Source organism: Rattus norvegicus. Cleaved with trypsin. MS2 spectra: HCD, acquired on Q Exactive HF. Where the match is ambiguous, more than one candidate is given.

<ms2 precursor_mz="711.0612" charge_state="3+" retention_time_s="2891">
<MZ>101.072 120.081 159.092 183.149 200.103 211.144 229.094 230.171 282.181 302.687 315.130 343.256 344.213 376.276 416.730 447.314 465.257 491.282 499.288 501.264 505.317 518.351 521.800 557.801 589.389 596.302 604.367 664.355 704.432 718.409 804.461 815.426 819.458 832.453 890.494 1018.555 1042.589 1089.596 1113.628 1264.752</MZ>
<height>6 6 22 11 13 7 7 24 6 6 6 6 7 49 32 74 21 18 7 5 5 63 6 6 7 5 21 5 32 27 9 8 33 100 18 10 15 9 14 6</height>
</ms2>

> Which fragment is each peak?
ion	m/z
b5	832.453
y2	447.314
y3	518.351
y1	376.276
y5	819.458
y4	704.432
b4	718.409
intact tag	230.171
imm. W	159.092
b3	604.367
b2	491.282
y6	890.494
b7	1042.589
b8	1113.628
int. AQ	200.103
int. PL-CO	183.149
y7	1018.555
y8	1089.596
a5	804.461
b5-NH3	815.426
int. PL	211.144
int. NN	229.094
b1	344.213
imm. F	120.081
int. QAD	315.130
imm. Q	101.072
int. PLA	282.181
y7-NH3(2+)	501.264
int. PLAQAD	596.302

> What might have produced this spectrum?
(+229.16)-NFINNPLAQADWAAK(+229.16), 99%